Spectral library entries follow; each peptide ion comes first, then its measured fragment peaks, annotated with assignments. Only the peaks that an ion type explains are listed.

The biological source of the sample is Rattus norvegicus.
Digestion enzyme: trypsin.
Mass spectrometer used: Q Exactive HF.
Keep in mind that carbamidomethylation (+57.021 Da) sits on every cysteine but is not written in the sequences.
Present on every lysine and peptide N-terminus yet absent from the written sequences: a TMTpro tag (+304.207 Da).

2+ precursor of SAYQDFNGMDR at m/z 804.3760
112.087 2 imm. R-NH3
120.081 4 imm. F
136.076 3 imm. Y
158.092 2 y1-NH3
175.119 24 y1
273.119 3 y2-NH3
305.215 5 whole tag
392.247 5 b1
461.182 1 y4-NH3
463.283 6 b2
478.209 3 y4
575.224 4 y5-NH3
592.251 2 y5
598.352 2 a3
626.347 6 b3
722.292 2 y6-NH3
739.319 47 y6
754.406 4 b4
795.372 3 parent-H2O^2+
795.862 2 parent-NH3^2+
837.317 2 y7-NH3
854.346 5 y7
869.432 18 b5
982.402 3 y8
1016.502 3 b6
1130.546 2 b7
1145.469 5 y9
1187.565 5 b8
1216.505 7 y10
1607.741 100 parent
Certainty: confident, 99%